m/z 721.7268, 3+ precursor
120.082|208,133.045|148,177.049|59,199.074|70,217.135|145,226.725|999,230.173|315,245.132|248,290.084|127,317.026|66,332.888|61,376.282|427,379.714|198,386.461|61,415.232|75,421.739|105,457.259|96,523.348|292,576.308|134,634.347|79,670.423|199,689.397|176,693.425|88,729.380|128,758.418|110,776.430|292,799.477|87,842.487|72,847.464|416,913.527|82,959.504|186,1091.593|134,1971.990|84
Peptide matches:
* (tmt)-TMNLSAPFIC(cam)EFFK(tmt): 99%
Mods: a TMT 6/10/11-plex tag on the N-terminus, carbamidomethylation on C10 and a TMT 6/10/11-plex tag on K14
Elemental formula: C95[13C]8H157N19[15N]2O25S2
Mass error: +12.7 ppm
Intensity explained: 63%
Observed mass: 2162.159 Da
Peptide ends: one end was not made by the enzyme
Peaks accounted for: 120.082: imm F, 133.045: imm C(cam), 217.135: int. PF-CO, 230.173: intact tag, 245.132: int. PF, 290.084: int. C(cam)E, 376.282: y1, 523.348: y2, 576.308: b3, 670.423: y3, 689.397: b4, 729.380: y10-NH3++, 758.418: b5-H2O, 776.430: b5, 799.477: y4, 847.464: b6, 959.504: y5, 1091.593: b8

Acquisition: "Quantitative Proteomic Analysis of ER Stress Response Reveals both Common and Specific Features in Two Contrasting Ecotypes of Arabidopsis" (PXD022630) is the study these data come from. Organism: Arabidopsis thaliana. Sample details: material: whole seedlings. Proteolysis: trypsin. Tandem mass spectra were obtained on Q Exactive by means of HCD fragmentation.